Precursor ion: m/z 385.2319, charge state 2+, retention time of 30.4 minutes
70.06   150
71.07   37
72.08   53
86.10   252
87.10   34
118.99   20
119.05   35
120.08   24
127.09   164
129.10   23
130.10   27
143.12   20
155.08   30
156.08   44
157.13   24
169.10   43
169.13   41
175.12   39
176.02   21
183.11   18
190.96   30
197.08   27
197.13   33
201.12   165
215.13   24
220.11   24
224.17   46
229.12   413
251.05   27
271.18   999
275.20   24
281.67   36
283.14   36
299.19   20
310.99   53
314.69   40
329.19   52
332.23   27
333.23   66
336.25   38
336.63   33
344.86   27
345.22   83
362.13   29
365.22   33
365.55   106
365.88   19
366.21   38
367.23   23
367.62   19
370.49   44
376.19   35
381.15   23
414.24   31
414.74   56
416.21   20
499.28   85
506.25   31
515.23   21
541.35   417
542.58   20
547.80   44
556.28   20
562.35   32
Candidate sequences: {"LDPVIGR": "very low"}
Peaks accounted for: 70.06 imm(P); 72.08 imm(V); 86.10 imm(L/I); 87.10 imm(L/I) isotope; 169.13 int. PV-CO; 175.12 y1; 197.13 int. PV; 201.12 a2; 229.12 b2; 271.18 y5++; 345.22 y3; 367.23 int. PVIG; 541.35 y5

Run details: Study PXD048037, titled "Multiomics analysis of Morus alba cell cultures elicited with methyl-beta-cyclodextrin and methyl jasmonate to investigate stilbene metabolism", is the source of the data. Derived from Morus alba. Sample details: material: suspension culture cells; extract: total protein, phenol extraction, tryptic digest. The protease used was trypsin. The measurements used 6550 iFunnel Q-TOF LC/MS as the mass spectrometer and CID for fragmentation.